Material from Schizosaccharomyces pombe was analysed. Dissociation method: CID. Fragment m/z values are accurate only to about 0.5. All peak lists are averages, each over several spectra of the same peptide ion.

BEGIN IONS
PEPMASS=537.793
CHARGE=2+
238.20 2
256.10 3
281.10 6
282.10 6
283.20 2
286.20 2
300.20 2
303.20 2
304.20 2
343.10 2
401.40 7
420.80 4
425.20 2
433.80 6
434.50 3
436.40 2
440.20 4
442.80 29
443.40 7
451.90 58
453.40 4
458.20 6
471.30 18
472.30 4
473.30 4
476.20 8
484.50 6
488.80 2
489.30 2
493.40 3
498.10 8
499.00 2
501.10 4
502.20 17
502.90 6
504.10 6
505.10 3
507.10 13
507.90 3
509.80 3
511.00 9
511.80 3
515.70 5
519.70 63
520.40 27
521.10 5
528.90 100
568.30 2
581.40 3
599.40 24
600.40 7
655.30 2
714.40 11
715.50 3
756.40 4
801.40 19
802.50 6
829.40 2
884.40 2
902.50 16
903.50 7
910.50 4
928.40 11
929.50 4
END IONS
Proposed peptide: ATTSDKPAGVK
P(correct): 99%
Backbone bonds with an ion: 9 of 10
Source protein: ATP-dependent 6-phosphofructokinase (pfk1, O42938)
Position in protein: 184-194
Order not shown by the fragments: P7-A8
Annotated peaks:
b3-H2O: 256.10
y3-NH3: 286.20
y3: 303.20
y9-H2O(2+): 442.80
y9(2+): 451.90
b5-H2O: 458.20
y5: 471.30
y5 M+1: 472.30
b5: 476.20
y10(2+): 502.20
p-H2O(2+): 528.90
y6-H2O: 581.40
y6: 599.40
y6 M+1: 600.40
y7: 714.40
y7 M+1: 715.50
y8: 801.40
y8 M+1: 802.50
b9: 829.40
y9: 902.50
y9 M+1: 903.50
b10-H2O: 910.50
b10: 928.40
b10 M+1: 929.50